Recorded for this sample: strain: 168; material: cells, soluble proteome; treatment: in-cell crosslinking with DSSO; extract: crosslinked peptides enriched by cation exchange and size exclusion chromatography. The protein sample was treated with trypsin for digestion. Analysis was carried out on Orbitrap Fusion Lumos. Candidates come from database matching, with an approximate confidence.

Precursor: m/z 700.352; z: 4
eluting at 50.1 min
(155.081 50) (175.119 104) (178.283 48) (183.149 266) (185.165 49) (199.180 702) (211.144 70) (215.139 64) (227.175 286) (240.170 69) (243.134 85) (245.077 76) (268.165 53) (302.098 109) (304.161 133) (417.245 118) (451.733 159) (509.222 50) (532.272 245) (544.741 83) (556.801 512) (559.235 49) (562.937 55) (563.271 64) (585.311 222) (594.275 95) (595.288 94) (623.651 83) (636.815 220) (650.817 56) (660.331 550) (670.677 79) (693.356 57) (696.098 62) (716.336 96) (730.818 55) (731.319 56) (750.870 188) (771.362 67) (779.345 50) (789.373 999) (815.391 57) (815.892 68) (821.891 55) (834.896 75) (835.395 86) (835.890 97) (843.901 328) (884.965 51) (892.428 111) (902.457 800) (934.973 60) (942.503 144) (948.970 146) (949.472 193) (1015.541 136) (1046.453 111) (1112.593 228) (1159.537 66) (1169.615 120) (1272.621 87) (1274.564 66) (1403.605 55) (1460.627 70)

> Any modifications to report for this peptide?
No, nothing to report.

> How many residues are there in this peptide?
Length: 25 residues.

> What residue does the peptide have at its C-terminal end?
The residue is arginine (R).

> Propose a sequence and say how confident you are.
LIGATSHYVTNDLDEGPIIEQDIER
ID confidence: secure

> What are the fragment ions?
789.373 y6, 902.457 y7, 199.180 a2, 660.331 y5, 556.801 y9^2+, 843.901 b16^2+, 227.175 b2, 183.149 int PI-28, 532.272 y4, 1112.593 y9, 585.311 y10^2+, 636.815 b12^2+, 949.472 b18^2+ isotope, 750.870 b14^2+, 451.733 y7^2+, 948.970 b18^2+, 942.503 b9, 1015.541 y8, 304.161 y2, 1169.615 y10, 417.245 y3, 892.428 b17^2+, 302.098 int DEG, 175.119 y1, 835.890 b16-17^2+ isotope, 1272.621 b12, 835.395 b16-17^2+, 243.134 int IE, 245.077 int DE, 834.896 b16-18^2+, 211.144 int PI, 815.892 b15^2+ isotope, 771.362 y6-18, 215.139 int IE-28, 696.098 p-17^4+, 815.391 b15^2+, 693.356 b13^2+, 268.165 int GPI, 155.081 int GP